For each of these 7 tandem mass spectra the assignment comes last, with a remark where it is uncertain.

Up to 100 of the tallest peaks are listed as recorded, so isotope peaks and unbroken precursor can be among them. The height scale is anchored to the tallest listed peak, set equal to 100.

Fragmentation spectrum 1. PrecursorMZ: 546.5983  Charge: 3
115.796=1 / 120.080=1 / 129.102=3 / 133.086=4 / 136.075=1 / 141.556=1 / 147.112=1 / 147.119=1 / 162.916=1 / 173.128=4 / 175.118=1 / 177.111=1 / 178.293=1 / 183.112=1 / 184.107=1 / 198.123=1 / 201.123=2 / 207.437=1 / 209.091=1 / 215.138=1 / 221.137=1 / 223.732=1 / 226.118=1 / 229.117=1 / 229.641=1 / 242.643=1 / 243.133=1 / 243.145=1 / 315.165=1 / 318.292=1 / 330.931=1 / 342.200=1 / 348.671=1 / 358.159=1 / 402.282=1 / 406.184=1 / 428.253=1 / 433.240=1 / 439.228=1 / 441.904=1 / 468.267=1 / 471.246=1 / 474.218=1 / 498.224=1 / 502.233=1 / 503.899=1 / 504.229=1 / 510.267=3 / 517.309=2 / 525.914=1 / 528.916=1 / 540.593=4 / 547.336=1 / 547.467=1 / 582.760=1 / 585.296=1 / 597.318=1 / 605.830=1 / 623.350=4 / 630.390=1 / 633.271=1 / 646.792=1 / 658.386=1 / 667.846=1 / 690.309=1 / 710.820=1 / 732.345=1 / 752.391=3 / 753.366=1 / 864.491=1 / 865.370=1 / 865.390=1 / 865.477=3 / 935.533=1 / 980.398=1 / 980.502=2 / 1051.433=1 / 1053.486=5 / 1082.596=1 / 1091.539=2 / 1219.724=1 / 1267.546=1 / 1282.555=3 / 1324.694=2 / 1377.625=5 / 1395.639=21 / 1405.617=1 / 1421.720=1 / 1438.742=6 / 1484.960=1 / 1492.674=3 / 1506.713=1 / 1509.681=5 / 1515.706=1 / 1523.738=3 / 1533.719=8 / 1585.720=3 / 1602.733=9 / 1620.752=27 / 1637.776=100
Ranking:
  NKLNDLEDALQQAK and a calcium ion in place of two protons (+37.947 Da), position not fixed by the fragments [toss-up, 40%]
Identified fragments: y(1)-H2O at 129.102; y(1) at 147.112; y(2)-NH3 at 201.123; b(2)-NH3 at 226.118; b(2) at 243.145; p-H2O 3+ at 540.593; b(10) 2+ at 582.760; b(5) at 585.296; y(11)-NH3 2+ at 633.271; b(11) 2+ at 646.792; y(6) at 658.386; b(12) 2+ at 710.820; y(13)-H2O 2+ at 753.366; b(7) at 865.370; b(8) at 980.398; b(9) at 1051.433; y(9) at 1053.486; y(11) at 1282.555; y(12)-H2O at 1377.625; y(12) at 1395.639; y(13)-NH3 at 1506.713; y(13) at 1523.738; p at 1637.776

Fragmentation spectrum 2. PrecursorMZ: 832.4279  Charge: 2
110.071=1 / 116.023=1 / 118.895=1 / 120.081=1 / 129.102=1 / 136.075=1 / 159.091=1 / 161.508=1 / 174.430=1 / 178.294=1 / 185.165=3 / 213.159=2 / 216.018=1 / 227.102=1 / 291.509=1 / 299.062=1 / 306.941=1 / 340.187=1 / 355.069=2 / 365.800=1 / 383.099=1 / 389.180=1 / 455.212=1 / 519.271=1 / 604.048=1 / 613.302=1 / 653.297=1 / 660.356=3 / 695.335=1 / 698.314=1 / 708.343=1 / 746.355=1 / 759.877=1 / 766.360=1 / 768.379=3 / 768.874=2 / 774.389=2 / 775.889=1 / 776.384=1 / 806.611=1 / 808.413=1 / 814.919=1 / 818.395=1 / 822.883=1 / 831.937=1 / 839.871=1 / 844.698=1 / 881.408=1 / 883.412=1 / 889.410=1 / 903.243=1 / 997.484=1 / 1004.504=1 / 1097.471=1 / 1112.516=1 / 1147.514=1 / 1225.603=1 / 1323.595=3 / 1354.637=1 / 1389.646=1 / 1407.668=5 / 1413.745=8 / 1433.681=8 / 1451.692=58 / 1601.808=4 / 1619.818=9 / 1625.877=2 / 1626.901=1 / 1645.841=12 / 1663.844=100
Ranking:
  LVPELDTVVPLESSK with a calcium ion in place of two protons (+37.947 Da) (unlocalised) [toss-up, 40%]
Identified fragments: y(1)-H2O at 129.102; a(2) at 185.165; b(2) at 213.159; internal-PEL at 340.187; internal-PELD at 455.212; y(11) 2+ at 613.302; y(6) at 698.314; y(14) 2+ at 775.889; y(14) 2+ 13C at 776.384; y(9) at 997.484; y(10) at 1112.516; y(11) at 1225.603; y(12) at 1354.637; y(13)-H2O at 1433.681; y(13) at 1451.692; p at 1663.844

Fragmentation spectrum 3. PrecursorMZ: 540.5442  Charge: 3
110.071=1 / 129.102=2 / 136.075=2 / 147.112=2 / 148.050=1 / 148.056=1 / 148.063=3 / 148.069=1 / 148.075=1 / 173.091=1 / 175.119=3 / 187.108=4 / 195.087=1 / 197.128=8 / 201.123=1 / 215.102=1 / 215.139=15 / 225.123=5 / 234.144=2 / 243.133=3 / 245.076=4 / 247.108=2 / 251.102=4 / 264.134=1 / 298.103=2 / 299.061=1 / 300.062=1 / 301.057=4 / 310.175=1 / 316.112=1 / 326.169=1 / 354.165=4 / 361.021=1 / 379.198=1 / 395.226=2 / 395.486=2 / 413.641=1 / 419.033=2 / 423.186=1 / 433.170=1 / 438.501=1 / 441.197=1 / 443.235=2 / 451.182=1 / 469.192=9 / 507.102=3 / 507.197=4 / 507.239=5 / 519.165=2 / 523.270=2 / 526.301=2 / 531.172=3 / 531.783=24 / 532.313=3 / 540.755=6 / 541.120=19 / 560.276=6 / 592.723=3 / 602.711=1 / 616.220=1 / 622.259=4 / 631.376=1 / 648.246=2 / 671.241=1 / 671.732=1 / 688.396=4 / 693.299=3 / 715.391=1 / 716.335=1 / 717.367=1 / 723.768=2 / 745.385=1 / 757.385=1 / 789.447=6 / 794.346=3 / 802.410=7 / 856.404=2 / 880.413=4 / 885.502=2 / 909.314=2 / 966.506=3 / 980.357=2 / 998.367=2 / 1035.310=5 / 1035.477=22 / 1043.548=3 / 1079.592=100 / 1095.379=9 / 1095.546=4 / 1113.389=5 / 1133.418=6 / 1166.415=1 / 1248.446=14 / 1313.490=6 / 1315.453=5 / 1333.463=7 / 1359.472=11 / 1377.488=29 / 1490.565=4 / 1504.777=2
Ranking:
  ELEDATETADAM[Oxidation]NR and a calcium ion in place of two protons (+37.947 Da), position not fixed by the fragments [very likely, 90%]
Identified fragments: y(1) at 175.119; a(2) at 215.139; b(2)-H2O at 225.123; b(2) at 243.133; b(3)-H2O at 354.165; y(4)-CH4SO at 443.235; y(4) at 507.239; y(11)-NH3 2+ at 616.220; y(5) at 622.259; y(6) at 693.299; y(7) at 794.346; b(8)-H2O at 909.314; b(9)-H2O at 980.357; b(9) at 998.367; b(10)-H2O at 1095.379; b(10) at 1113.389; b(11)-H2O at 1166.415; y(11) at 1248.446; y(12)-CH4SO at 1313.490; y(12)-H2O at 1359.472; y(12) at 1377.488; y(13) at 1490.565

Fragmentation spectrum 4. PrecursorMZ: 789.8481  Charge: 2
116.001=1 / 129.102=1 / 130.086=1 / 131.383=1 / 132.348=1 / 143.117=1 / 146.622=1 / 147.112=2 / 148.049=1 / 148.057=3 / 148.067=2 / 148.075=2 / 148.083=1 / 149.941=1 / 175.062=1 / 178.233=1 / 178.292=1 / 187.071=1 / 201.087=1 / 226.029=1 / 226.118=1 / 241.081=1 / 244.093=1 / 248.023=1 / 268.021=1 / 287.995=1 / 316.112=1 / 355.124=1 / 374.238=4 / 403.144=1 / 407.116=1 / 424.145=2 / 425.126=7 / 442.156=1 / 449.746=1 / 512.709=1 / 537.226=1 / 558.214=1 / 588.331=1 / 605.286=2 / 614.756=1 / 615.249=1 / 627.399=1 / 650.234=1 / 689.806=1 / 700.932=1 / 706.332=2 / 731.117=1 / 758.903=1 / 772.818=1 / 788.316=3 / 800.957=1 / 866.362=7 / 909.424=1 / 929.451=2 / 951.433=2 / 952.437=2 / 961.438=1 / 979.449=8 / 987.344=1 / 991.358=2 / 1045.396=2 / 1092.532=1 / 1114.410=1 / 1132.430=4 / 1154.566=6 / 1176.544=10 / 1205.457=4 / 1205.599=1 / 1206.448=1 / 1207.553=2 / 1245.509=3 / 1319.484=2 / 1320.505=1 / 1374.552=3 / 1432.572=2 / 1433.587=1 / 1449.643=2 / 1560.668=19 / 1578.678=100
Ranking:
  EASDPQPEDVDGGLK with a sodium ion in place of a proton (+21.982 Da); the site is not settled [very likely, 90%]
Identified fragments: y(1)-H2O at 129.102; y(1)-NH3 at 130.086; y(1) at 147.112; b(2) at 201.087; y(4) at 374.238; b(4)-H2O at 407.116; b(4) at 425.126; y(6) at 588.331; b(6) at 650.234; y(13) 2+ at 689.806; y(9) at 929.451; b(9) at 991.358; y(11) at 1154.566; b(11) at 1205.457; b(13) at 1319.484; b(14) at 1432.572; b(14) 13C at 1433.587; y(14) at 1449.643; p at 1578.678

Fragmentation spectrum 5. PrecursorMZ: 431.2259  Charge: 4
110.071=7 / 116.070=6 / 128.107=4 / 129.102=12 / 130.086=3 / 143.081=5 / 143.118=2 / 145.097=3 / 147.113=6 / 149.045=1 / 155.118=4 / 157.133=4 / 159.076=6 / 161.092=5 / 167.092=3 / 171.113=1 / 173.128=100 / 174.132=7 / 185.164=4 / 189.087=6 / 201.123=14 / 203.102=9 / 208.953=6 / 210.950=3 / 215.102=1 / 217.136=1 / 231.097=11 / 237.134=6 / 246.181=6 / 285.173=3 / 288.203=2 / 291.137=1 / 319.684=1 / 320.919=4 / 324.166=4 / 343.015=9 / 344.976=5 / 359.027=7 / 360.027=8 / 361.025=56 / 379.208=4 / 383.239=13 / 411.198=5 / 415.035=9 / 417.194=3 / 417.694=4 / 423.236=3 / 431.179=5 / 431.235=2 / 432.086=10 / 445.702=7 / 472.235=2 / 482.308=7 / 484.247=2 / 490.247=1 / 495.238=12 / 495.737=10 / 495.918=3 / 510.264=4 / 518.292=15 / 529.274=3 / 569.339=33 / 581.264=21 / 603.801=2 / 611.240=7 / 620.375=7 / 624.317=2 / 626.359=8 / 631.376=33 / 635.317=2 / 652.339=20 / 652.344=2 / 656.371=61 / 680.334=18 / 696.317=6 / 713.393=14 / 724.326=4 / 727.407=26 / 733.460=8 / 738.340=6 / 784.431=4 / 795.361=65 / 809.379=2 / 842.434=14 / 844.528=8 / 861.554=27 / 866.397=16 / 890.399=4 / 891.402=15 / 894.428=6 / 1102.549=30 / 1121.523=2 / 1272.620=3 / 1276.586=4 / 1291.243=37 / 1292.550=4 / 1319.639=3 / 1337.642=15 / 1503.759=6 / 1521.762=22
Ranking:
  TVAIH[Carbamidomethyl]SDVDASSVHVK [toss-up, 60%]
  TVAIHSD[Carbamidomethyl]VDASSVHVK [long shot, 10%]
The site of the modification is ambiguous.
Identified fragments (first sequence): imm. H at 110.071; y(1)-H2O at 129.102; y(1)-NH3 at 130.086; y(1) at 147.113; a(2) at 173.128; a(2) 13C at 174.132; b(2) at 201.123; y(2) at 246.181; y(5) 2+ at 285.173; y(6)-H2O 2+ at 319.684; internal-SVH at 324.166; internal-AIH[Carbamidomethyl] at 379.208; y(3) at 383.239; internal-SSVH at 411.198; internal-SVHV at 423.236; y(4) at 482.308; y(13) 3+ at 484.247; y(5) at 569.339; y(6) at 656.371; y(7) at 727.407; y(8) at 842.434; y(12)-H2O at 1319.639; y(12) at 1337.642; y(14)-H2O at 1503.759; y(14) at 1521.762

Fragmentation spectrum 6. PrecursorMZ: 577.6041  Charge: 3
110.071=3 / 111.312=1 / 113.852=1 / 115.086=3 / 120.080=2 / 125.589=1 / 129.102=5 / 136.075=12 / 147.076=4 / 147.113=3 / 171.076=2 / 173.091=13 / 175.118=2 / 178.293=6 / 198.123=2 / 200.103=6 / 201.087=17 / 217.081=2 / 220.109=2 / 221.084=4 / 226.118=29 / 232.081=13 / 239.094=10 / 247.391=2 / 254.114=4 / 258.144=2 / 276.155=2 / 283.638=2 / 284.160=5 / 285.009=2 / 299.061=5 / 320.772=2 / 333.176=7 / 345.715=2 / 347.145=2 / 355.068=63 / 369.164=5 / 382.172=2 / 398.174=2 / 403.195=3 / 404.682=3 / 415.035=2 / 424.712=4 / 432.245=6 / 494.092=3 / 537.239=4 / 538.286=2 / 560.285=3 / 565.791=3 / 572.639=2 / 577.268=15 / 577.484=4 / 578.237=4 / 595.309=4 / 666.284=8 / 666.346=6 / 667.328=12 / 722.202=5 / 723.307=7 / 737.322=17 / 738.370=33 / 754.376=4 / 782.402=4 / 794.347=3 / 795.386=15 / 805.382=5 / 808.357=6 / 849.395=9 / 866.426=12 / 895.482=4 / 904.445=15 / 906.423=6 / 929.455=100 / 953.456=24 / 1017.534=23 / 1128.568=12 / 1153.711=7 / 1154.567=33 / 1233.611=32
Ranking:
  GHQDVEAAQAEYVE[Carbamidomethyl]K [long shot, 30%]
Identified fragments: imm. H at 110.071; y(1)-H2O at 129.102; imm. Y at 136.075; y(1) at 147.113; y(2) at 333.176; b(7) 2+ at 369.164; b(8) 2+ at 404.682; y(3) at 432.245; b(5) at 537.239; y(4) at 595.309; b(6) at 666.284; b(7) at 737.322; y(6) at 795.386; b(8) at 808.357; y(7)-NH3 at 906.423

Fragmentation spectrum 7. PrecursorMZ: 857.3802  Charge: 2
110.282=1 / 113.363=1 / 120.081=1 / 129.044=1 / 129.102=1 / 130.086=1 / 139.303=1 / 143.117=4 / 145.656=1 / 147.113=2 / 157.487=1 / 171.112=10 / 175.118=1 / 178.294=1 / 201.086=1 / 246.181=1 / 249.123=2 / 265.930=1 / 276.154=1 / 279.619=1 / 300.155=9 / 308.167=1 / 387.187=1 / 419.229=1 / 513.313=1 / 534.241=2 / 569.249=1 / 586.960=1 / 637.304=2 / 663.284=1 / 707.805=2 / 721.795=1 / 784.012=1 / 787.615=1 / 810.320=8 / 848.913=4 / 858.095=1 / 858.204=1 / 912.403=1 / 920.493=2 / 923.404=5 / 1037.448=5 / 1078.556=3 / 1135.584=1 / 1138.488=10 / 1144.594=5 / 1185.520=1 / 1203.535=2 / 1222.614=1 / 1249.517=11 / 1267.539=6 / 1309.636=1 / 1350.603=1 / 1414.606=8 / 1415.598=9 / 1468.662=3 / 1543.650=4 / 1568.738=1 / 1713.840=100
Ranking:
  VAEFT[Formyl]TNLM[Oxidation]EEEEK [very likely, 85%]
Matched intensity: 42%
Residues whose order the peaks leave open: V1-A2
Identified fragments: imm. F at 120.081; y(1)-H2O at 129.102; y(1)-NH3 at 130.086; a(2) at 143.117; y(1) at 147.113; b(2) at 171.112; y(2) at 276.154; b(3) at 300.155; y(3)-H2O at 387.187; y(4) at 534.241; y(5) at 663.284; y(11) 2+ at 707.805; y(6) at 810.320; y(7) at 923.404; y(8) at 1037.448; y(9) at 1138.488; y(10)-CH4SO at 1203.535; y(10)-H2O at 1249.517; y(10) at 1267.539; y(11)-CH4SO at 1350.603; y(11) at 1414.606; y(11) 13C at 1415.598; y(12) at 1543.650

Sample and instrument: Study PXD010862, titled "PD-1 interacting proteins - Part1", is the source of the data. Organism: Mus musculus. Protease used: trypsin. The spectra were recorded on Orbitrap Fusion Lumos. These are deconvoluted peaks, so an ion of higher charge, the precursor included, can appear at its 1+ m/z.